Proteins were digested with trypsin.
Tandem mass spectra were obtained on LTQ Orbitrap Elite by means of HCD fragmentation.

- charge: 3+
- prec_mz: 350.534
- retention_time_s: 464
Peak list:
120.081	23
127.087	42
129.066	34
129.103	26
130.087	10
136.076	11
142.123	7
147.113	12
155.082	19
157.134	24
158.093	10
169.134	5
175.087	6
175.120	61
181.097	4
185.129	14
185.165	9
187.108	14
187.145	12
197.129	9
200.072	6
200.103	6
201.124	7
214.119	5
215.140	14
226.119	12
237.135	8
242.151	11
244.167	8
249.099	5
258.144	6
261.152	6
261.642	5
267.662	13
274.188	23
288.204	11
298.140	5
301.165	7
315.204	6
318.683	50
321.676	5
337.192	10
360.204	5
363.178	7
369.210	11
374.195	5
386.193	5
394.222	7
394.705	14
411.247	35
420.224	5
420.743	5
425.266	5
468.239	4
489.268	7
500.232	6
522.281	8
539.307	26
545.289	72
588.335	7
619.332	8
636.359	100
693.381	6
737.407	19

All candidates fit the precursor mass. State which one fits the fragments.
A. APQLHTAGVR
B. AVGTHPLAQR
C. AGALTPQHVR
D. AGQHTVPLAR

(C)

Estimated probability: 99%
Peak annotations: 129.066 b2, 157.134 int AL-28, 158.093 y1-17, 175.120 y1, 185.129 int AL, 187.145 int LT-28, 197.129 int LT-18, 200.103 b3, 215.140 int LT, 226.119 int PQ, 237.135 int HV, 242.151 int GAL, 261.642 y4-17^2+, 274.188 y2, 318.683 y5^2+, 360.204 y6-18^2+, 363.178 int PQH, 369.210 y6^2+, 394.222 y3-17, 411.247 y3, 522.281 y4-17, 539.307 y4, 619.332 y5-17, 636.359 y5, 737.407 y6